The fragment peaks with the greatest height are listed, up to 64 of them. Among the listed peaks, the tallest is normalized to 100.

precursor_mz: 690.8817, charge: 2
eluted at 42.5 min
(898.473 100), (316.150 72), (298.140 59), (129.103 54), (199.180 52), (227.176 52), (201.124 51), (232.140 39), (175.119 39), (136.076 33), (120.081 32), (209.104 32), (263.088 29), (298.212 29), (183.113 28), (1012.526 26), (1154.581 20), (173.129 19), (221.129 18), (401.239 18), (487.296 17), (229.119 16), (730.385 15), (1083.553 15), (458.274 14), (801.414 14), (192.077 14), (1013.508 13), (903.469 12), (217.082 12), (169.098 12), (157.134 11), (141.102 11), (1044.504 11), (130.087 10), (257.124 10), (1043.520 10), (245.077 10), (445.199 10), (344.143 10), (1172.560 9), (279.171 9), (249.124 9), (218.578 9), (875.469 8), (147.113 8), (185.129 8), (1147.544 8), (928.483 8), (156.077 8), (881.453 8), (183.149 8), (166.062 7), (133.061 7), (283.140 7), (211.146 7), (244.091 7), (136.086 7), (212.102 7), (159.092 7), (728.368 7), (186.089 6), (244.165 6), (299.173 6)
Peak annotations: y(1) +R 175.12, y(4) +QAL 487.30, y(6) +NE 730.39, y(7) +A 801.41, y(8) +P 898.47, y(9) +N 1012.53, y(10) +A 1083.55, y(11) +A 1154.58, b(2) +LL 227.18, b(3) +A 298.21, y(8)-17 881.45, a(2) 199.18, int. AAN 257.12, int. ANP 283.14
Candidates, best first:
#1 LLAANPANEQALR [99%]
PTMs: none
Formula: C59H101N19O19
Share of listed intensity explained: 33%
Cleavages seen: 8 of 12

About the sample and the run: Sample conditions: material: conidial surface peptides (trypsin shaving); medium: potato dextrose agar. Proteins were proteolysed with trypsin. Which instrument? Q Exactive HF.